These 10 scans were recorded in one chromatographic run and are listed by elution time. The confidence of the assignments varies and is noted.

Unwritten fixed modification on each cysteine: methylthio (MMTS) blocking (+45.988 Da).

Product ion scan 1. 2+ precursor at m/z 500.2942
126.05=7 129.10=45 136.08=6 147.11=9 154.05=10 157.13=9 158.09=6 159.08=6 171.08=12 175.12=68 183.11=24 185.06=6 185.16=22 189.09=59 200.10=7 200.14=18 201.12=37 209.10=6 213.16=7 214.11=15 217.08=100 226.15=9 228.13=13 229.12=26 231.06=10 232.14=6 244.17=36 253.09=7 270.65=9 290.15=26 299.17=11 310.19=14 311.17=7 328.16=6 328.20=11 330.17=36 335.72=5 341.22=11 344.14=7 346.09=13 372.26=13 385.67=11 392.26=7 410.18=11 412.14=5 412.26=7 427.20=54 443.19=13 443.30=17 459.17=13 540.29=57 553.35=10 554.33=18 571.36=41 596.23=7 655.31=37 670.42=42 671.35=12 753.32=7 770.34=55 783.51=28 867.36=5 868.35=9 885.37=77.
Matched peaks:
217.08	b2
189.09	a2
129.10	y1-H2O
670.42	y6
571.36	y5
330.17	b3
244.17	y2
783.51	y7
554.33	y5-NH3
443.30	y4
372.26	y3
299.17	internal VQA
328.20	internal QAK
341.22	internal LVQ
147.11	y1
226.15	y2-H2O
412.26	internal LVQA
392.26	y7^2
335.72	y6^2
Peptide: SELVQAKPK (firm)
PTMs: none
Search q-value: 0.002
Taxon: Marchantia polymorpha
Precursor neutral mass: 998.574 Da
Cleavage: one end was not made by the enzyme

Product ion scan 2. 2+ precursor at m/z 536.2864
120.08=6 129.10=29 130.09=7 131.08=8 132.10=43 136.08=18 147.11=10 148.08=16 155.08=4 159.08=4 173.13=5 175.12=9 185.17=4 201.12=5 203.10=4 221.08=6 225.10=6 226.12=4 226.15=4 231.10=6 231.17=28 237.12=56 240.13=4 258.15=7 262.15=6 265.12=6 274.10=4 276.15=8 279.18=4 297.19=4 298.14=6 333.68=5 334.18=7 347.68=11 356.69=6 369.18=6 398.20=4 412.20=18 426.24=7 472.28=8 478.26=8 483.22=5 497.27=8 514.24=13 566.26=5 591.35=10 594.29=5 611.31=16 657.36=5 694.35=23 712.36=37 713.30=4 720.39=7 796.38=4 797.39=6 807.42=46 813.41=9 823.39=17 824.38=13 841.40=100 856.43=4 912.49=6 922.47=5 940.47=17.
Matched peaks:
841.40	b8
132.10	y1
712.36	b7
231.17	y2
694.35	b7-H2O
412.20	b8-H2O^2
940.47	b9
823.39	b8-H2O
611.31	b6
824.38	b8-NH3
347.68	b7-H2O^2
813.41	a8
497.27	b5
426.24	b4
298.14	internal PAE
231.10	internal TE
356.69	b7^2
369.18	internal PAEA
483.22	internal PAEAN
594.29	b6-NH3
922.47	b9-H2O
279.18	b3-H2O
226.15	b2
203.10	internal TE-CO
297.19	b3
240.13	b5-H2O^2
Peptide: KPAEANTEVL (firm)
PTMs: none
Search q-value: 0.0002
Taxon: Marchantia polymorpha
Precursor neutral mass: 1070.558 Da
Cleavage: one end was not made by the enzyme

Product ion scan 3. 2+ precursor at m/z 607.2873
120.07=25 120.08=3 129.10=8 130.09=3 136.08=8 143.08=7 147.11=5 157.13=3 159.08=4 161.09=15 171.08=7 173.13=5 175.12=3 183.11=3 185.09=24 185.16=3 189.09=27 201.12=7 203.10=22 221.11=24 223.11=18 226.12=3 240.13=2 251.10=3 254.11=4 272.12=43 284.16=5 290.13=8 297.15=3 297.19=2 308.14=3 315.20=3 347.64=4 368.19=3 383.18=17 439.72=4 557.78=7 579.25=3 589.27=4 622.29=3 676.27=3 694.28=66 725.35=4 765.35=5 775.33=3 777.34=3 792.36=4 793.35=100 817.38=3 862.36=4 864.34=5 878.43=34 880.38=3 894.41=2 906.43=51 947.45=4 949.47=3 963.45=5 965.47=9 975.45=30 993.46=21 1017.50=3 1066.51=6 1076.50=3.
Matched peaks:
793.35	b7
694.28	b6
906.43	b8
878.43	a8
975.45	b9-H2O
189.09	internal ST
120.07	y1
221.11	y2
203.10	y2-H2O
993.46	b9
223.11	a2
161.09	internal ST-CO
965.47	a9
290.13	b5^2
136.08	Imm-Y
171.08	internal ST-H2O
201.12	internal IS
173.13	internal IS-CO
765.35	a7
347.64	b6^2
251.10	b2
183.11	internal IS-H2O
579.25	b5
676.27	b6-H2O
308.14	y3
775.33	b7-H2O
1076.50	b10-H2O
Peptide: SYGRDDVISTT (firm)
PTMs: none
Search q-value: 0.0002
Precursor neutral mass: 1212.560 Da
Cleavage: one end was not made by the enzyme

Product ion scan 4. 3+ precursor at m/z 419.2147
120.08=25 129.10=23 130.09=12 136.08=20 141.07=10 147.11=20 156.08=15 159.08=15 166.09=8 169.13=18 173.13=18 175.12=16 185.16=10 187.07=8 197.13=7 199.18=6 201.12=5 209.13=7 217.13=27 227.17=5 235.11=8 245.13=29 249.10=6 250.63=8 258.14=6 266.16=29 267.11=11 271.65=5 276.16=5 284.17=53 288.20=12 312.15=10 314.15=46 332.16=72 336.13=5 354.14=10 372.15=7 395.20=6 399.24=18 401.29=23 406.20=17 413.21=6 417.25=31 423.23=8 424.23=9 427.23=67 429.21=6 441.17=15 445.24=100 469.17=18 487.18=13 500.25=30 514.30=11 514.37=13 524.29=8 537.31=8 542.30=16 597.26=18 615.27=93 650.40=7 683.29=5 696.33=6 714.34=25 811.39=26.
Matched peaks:
445.24	b4
615.27	y5
332.16	b3
427.23	b4-H2O
284.17	y2
314.15	b3-H2O
417.25	a4
500.25	y4
245.13	b2
266.16	y2-H2O
217.13	a2
811.39	y7
120.08	Imm-F
714.34	y6
129.10	y1-H2O
147.11	y1
469.17	internal DSEH
597.26	y5-H2O
169.13	internal PV-CO
173.13	internal SL-CO
406.20	y7^2
542.30	b5
130.09	y1-NH3
514.30	a5
267.11	internal EH
354.14	internal SEH
312.15	internal PVD
235.11	internal FS
524.29	b5-H2O
250.63	y4^2
197.13	internal PV
395.20	y3-H2O
413.21	y3
696.33	y6-H2O
249.10	internal EH-H2O
201.12	internal SL
336.13	internal SEH-H2O
Peptide: PFSLPVDSEHK (firm)
PTMs: none
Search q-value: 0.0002
Taxon: Marchantia polymorpha
Precursor neutral mass: 1254.622 Da

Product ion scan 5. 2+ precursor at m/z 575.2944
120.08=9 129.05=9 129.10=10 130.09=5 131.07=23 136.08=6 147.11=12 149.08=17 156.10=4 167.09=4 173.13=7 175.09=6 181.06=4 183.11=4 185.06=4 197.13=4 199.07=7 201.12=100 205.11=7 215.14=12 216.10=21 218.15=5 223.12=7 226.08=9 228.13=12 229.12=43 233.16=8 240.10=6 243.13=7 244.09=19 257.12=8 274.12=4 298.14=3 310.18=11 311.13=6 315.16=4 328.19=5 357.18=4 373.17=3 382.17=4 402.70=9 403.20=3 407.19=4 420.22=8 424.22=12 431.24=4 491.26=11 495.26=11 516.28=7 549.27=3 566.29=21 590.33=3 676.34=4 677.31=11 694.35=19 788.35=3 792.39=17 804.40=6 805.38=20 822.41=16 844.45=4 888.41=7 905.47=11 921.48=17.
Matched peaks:
201.12	a2
229.12	b2
566.29	y5
805.38	y7-NH3
694.35	y6
921.48	y8
822.41	y7
147.11	y1
228.13	internal VQ
424.22	y3
310.18	y2
495.26	y4
129.10	y1-H2O
257.12	internal QQ
136.08	Imm-Y
328.19	b3
130.09	y1-NH3
407.19	y3-NH3
549.27	y5-NH3
403.20	y7-NH3^2
Peptide: DIVQQAANYK (good)
PTMs: none
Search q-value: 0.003
Taxon: Marchantia polymorpha
Precursor neutral mass: 1148.574 Da
Cleavage: one end was not made by the enzyme

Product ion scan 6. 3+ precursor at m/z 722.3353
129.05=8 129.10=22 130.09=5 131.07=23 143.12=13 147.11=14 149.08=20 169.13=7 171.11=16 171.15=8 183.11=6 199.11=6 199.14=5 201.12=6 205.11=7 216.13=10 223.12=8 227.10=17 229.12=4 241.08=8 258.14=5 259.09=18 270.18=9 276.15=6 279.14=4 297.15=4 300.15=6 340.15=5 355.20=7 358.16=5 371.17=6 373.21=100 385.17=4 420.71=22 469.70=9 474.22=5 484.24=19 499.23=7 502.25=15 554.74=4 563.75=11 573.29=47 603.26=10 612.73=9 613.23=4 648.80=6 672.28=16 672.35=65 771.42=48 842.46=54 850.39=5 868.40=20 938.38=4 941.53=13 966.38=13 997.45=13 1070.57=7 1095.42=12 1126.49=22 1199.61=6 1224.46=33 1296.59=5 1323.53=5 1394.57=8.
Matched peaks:
373.21	y3
672.35	y6
842.46	y8
771.42	y7
573.29	y5
1224.46	b10
1126.49	b10-H3PO4
129.10	y1-H2O
868.40	b8-H3PO4
484.24	y4-H2O
259.09	internal EE
227.10	internal EP
672.28	b6-H3PO4
171.11	internal VA
502.25	y4
147.11	y1
966.38	b8
143.12	internal VA-CO
997.45	b9-H3PO4
941.53	y9
1095.42	b9
563.75	b10-H3PO4^2
216.13	b2
603.26	b5
612.73	b10^2
270.18	internal VAV
241.08	internal EE-H2O
1394.57	b12
171.15	internal VV-CO
1070.57	y10
355.20	y3-H2O
499.23	b9-H3PO4^2
199.11	b2-NH3
201.12	internal VE-CO
648.80	b12-H3PO4^2
300.15	internal EVA
1199.61	y11
276.15	y2
1296.59	b12-H3PO4
258.14	y2-H2O
199.14	internal VV
1323.53	b11
130.09	y1-NH3
340.15	internal VEE-H2O
358.16	internal VEE
474.22	b4
385.17	b7-H3PO4^2
938.38	a8
229.12	internal VE
Peptide: SKEEES(+79.97)PVEEVAVVAEPEK (firm)
PTMs: phosphorylation on S6
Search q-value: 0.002
Taxon: Marchantia polymorpha
Precursor neutral mass: 2163.984 Da

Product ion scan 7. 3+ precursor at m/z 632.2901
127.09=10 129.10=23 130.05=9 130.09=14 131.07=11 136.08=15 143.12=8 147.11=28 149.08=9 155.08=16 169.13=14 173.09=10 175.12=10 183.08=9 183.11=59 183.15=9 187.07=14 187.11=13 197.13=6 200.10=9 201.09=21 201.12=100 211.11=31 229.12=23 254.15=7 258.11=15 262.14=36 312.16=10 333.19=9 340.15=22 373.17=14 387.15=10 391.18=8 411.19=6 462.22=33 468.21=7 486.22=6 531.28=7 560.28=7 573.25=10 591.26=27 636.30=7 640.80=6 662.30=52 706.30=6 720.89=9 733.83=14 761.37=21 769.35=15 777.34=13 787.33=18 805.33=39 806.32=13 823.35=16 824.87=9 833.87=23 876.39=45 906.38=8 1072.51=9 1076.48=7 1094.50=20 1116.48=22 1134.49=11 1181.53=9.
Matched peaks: nothing assigned
Peptide: no confident match
Precursor neutral mass: 1893.848 Da

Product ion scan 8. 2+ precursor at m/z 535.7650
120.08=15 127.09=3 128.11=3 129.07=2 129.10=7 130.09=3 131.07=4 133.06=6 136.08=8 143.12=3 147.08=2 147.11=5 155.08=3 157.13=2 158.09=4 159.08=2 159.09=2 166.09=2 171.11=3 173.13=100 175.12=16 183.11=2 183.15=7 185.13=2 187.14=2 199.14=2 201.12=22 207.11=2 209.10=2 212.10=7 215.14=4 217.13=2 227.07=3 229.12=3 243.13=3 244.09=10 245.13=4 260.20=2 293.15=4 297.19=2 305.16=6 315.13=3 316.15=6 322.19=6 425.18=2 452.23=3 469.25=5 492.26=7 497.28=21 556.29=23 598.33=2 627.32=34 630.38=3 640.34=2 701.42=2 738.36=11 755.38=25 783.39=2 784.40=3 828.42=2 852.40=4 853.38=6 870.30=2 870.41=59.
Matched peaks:
173.13	a2
870.41	y7
627.32	y5
755.38	y6
556.29	y4
201.12	b2
175.12	y1
120.08	Imm-F
738.36	y6-NH3
244.09	internal DQ
492.26	y8^2
316.15	b3
305.16	y2-NH3
322.19	y2
853.38	y7-NH3
469.25	y3
852.40	y7-H2O
158.09	y1-NH3
452.23	y3-NH3
315.13	internal DQA
229.12	internal LD
183.11	b2-H2O
159.08	internal AS
Peptide: SLDQASFFR (firm)
PTMs: none
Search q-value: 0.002
Precursor neutral mass: 1069.515 Da
Cleavage: one end was not made by the enzyme

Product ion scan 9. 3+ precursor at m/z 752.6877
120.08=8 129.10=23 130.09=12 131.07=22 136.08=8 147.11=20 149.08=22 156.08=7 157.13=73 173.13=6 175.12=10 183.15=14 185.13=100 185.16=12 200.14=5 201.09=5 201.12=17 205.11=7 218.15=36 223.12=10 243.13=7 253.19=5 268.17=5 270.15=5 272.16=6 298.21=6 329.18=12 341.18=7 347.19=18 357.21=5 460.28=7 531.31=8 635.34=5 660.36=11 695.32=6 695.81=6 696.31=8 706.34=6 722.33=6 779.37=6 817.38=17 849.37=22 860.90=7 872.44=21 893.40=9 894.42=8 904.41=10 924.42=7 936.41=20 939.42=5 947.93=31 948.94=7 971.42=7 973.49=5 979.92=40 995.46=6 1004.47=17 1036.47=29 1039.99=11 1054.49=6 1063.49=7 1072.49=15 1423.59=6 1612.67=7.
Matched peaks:
185.13	b2
157.13	a2
979.92	y18^2
218.15	y2
947.93	y18-CH4SO^2
1036.47	y19^2
129.10	y1-H2O
849.37	y15^2
872.44	y8
147.11	y1
936.41	y17^2
347.19	y3
201.12	y2-NH3
817.38	y15-CH4SO^2
1004.47	y19-CH4SO^2
130.09	y1-NH3
329.18	y3-H2O
660.36	y6
904.41	y17-CH4SO^2
531.31	y5
243.13	internal LE
971.42	y18-NH3^2
460.28	y4
298.21	b3
272.16	internal AIS
200.14	y2-H2O
973.49	y9
201.09	internal EA
Peptide: IAISSSPIESEM(+15.99)TPDEALEAK and a sodium ion in place of a proton (+21.982 Da), position not fixed by the fragments (good)
Taxon: Marchantia polymorpha
Precursor neutral mass: 2255.041 Da

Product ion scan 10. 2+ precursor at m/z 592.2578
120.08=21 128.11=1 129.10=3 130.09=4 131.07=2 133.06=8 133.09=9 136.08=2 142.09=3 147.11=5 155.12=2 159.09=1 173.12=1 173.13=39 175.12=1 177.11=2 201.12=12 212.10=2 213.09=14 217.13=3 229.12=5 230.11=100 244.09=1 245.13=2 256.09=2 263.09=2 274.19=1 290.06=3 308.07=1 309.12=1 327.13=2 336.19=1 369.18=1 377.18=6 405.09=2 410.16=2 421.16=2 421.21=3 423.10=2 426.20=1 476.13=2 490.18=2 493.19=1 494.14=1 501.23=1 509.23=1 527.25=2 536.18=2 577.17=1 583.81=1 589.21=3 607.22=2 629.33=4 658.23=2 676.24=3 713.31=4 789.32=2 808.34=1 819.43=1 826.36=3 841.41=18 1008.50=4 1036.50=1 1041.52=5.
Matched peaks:
230.11	y2
173.13	a2
120.08	Imm-F
213.09	y2-NH3
201.12	b2
133.06	y1
377.18	y3
676.24	b7-H2O
290.06	internal GTC-H2O
217.13	internal FP-CO
527.25	b6-H2O
789.32	b8-H2O
263.09	internal CL
212.10	y2-H2O
245.13	internal FP
421.16	internal GTCL
423.10	internal DGTC
369.18	b4-H2O
308.07	internal GTC
426.20	b5-H2O
244.09	internal ADG
Peptide: TVADGTCLFPN (fair)
Precursor neutral mass: 1182.501 Da

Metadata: Organism of origin: Marchantia polymorpha. Digested with trypsin. Peptides were fragmented with HCD and the spectra were recorded on Orbitrap Exploris 480.